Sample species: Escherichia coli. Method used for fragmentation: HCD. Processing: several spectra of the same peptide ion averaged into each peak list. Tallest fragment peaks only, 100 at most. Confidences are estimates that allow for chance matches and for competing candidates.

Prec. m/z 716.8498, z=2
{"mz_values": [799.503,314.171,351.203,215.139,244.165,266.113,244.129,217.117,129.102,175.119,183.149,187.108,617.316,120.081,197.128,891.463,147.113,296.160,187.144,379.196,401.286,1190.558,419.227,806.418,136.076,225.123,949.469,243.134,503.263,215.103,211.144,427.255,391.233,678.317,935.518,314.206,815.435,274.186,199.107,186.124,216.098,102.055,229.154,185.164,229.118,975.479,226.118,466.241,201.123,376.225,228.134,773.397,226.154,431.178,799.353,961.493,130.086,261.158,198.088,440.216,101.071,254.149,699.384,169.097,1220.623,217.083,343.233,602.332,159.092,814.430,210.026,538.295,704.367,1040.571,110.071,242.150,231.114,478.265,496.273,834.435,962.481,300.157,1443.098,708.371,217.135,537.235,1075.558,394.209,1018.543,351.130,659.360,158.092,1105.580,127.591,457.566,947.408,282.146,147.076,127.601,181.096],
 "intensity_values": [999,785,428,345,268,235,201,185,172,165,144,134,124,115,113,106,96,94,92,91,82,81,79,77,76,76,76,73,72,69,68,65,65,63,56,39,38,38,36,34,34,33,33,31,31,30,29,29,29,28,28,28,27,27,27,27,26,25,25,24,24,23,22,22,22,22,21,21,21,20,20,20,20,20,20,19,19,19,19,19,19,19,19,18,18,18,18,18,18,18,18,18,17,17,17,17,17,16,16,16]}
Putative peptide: ELGGTC[Carbamidomethyl]VNVGCVPK 99%
Modifications: carbamidomethylation on C6
Matched intensity: 19%
Cleavages seen: 9 of 13
Protein match: Glutathione reductase (gor, P06715)
Residues: 37-50
Residues the ladder does not order: E1-L2, G4-T5, V7-N8, G10-C11
Annotated peaks: 147.113: y_1 +K; 244.165: y_2 +P; 343.233: y_3 +V; 503.263: y_5 +GC; 602.332: y_6 +V; 815.435: y_8 +VN; 975.479: y_9 +C[Carbamidomethyl]; 1190.558: y_12 +GGT; 243.134: b_2 +EL; 300.157: b_3 +G; 129.102: y_1-H2O; 130.086: y_1-NH3; 226.154: y_2-H2O; 225.123: b_2-H2O; 282.146: b_3-H2O; 440.216: b_5-H2O; 102.055: a_1; 215.139: a_2